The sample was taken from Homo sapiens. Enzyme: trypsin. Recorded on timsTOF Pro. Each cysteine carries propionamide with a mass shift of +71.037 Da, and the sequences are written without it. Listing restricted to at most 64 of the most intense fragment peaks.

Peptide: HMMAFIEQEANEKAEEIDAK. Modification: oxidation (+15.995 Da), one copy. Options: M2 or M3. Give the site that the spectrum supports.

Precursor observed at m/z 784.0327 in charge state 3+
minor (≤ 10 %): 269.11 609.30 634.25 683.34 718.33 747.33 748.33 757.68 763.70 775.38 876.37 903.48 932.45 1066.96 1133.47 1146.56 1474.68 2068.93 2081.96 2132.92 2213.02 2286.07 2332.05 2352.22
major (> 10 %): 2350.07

Localization to M3 is in line with b2 at 269.11 and y18 at 2081.96; localization to M2 is not. It is on M3, making the peptide HMM[+15.9949]AFIEQEANEKAEEIDAK.

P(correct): 95%
Peak labels: 269.11 = b2, 609.30 = y11++, 634.25 = b5, 747.33 = b6, 775.38 = y7, 876.37 = b7, 903.48 = y8, 932.45 = y16++, 1066.96 = b18++, 1133.47 = b9, 1146.56 = y10, 1474.68 = y13, 2068.93 = b18-CH4SO, 2081.96 = y18, 2132.92 = b18, 2213.02 = y19, 2350.07 = parent